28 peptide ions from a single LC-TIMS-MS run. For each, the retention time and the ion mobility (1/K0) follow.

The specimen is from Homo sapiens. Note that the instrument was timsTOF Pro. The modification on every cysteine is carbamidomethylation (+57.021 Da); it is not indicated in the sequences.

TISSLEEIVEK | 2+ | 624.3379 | 59.6 min | 0.926
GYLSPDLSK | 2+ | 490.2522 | 40.3 min | 0.834
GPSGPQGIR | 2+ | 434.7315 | 18.4 min | 0.777
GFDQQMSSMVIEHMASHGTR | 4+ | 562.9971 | 59.2 min | 0.836
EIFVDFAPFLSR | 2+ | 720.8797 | 97.8 min | 0.991
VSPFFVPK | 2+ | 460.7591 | 54.5 min | 0.809
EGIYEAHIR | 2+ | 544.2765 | 30.1 min | 0.877
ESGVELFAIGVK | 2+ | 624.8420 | 71.6 min | 0.948
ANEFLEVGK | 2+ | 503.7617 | 42.8 min | 0.845
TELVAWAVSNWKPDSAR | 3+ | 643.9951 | 71.4 min | 0.887
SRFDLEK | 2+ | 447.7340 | 22.0 min | 0.820
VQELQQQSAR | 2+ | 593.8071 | 18.5 min | 0.907
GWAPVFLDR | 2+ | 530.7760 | 68.4 min | 0.871
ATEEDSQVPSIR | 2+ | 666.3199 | 34.2 min | 0.937
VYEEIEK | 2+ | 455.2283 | 24.4 min | 0.813
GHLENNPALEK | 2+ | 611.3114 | 20.1 min | 0.892
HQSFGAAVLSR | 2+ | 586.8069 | 33.8 min | 0.912
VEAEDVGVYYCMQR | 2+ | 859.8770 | 53.7 min | 1.047
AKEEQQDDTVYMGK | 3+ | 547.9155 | 23.5 min | 0.807
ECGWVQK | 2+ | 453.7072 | 22.1 min | 0.806
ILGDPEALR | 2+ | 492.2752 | 44.5 min | 0.831
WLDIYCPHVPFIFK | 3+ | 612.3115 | 92.2 min | 0.932
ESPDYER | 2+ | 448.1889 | 12.8 min | 0.788
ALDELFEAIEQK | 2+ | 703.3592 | 83.2 min | 0.981
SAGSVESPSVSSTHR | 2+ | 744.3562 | 20.3 min | 0.968
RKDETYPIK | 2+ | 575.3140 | 10.2 min | 0.872
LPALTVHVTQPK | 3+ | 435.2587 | 46.0 min | 0.815
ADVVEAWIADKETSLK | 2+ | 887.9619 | 66.6 min | 1.165